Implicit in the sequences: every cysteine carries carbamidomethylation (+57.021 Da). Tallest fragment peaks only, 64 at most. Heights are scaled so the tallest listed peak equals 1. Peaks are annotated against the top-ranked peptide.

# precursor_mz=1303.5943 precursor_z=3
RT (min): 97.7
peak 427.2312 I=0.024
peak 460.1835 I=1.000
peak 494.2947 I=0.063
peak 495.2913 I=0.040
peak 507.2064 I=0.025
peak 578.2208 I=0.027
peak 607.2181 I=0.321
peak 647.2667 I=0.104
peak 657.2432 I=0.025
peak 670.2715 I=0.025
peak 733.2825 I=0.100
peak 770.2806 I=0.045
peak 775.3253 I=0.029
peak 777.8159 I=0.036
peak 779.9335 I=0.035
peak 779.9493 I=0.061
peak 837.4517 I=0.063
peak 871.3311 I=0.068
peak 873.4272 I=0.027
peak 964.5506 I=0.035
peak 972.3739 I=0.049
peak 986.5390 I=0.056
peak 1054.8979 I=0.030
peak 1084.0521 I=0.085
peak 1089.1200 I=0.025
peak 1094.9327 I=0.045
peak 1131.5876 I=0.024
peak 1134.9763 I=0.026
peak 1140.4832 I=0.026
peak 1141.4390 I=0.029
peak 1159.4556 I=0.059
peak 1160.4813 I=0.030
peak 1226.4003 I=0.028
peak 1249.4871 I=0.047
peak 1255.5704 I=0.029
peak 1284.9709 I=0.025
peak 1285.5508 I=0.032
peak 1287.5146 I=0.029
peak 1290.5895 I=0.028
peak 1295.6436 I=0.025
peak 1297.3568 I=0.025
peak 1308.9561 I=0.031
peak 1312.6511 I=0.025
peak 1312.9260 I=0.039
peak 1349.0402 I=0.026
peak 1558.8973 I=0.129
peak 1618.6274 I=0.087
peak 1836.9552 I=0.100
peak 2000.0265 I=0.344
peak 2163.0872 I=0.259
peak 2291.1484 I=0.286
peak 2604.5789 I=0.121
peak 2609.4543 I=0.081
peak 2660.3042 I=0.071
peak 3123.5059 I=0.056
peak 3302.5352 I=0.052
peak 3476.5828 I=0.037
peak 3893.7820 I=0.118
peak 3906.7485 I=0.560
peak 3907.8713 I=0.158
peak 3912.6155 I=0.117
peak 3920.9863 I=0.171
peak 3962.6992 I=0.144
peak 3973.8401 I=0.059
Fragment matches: 460.1835: y(4); 607.2181: y(5); 770.2806: y(6); 871.3311: y(7); 972.3739: y(8); 1618.6274: y(14); 494.2947: b(5); 964.5506: b(9); 779.9493: b(15)^2; 1836.9552: b(17); 2000.0265: b(18); 2163.0872: b(19); 2291.1484: b(20); 1295.6436: b(23)^2; 3302.5352: b(29); 507.2064: internal EVYD; 647.2667: internal PSDAFE
Best match: (-17.03)-QVLAVNDLKPAVVEVYDYYQPSDAFETTYM(+15.99)PPCS
P(correct): 0.90
Alternative assignments: none found
Formula: C177H258N38O58S2
Monoisotopic mass: 3907.7849 Da
Precursor error: -6.1 ppm
Intensity explained: 49%
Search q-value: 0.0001
Precursor neutral mass: 3907.761 Da
Order not shown by the fragments: Q1-V5, N6-K9, P10-V15, Y16-D17, P21-D23, A24-E26, P31-S34

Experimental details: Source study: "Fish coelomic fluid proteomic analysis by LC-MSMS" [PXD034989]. Proteins were proteolysed with trypsin. Spectra were acquired on timsTOF Pro.